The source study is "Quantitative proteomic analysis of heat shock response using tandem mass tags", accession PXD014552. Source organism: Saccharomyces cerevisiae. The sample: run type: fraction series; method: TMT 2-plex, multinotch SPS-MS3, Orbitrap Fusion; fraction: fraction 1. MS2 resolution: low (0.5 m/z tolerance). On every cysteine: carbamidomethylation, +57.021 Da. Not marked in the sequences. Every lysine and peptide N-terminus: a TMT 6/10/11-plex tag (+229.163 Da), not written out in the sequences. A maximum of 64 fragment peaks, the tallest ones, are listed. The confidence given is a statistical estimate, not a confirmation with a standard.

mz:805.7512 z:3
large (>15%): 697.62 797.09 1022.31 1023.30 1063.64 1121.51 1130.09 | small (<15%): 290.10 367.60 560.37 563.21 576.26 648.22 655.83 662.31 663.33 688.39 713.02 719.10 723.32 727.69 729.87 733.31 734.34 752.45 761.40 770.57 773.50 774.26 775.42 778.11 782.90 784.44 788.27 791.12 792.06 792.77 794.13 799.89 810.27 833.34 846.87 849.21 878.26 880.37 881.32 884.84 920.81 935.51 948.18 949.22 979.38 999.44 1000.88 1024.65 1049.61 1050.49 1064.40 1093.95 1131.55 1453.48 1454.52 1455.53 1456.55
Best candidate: SVCFSPDGKFLATGAEDR (confidence 99%)
Modified residues: only the fixed ones
Backbone bonds with an ion: 9 of 17
Source protein: General transcriptional corepressor TUP1 (TUP1, P16649)
Location: 448-465
Species: Saccharomyces cerevisiae
Neutral mass: 2414.232 Da
Residues the ladder does not order: S1-C3, P6-D7, G8-K9, F10-L11, T13-E16
Matched peaks: 697.62 y11^2 | 1121.51 b17^2 | 1022.31 b7 | 1023.30 b7 13C | 1063.64 b16^2 | 849.21 b11^2 | 719.10 b9^2 or y7 | 884.84 b12^2 | 723.32 b4 | 576.26 b3 | 290.10 y2 | 648.22 y6 | 979.38 y9 | 810.27 b5 | 846.87 y14^2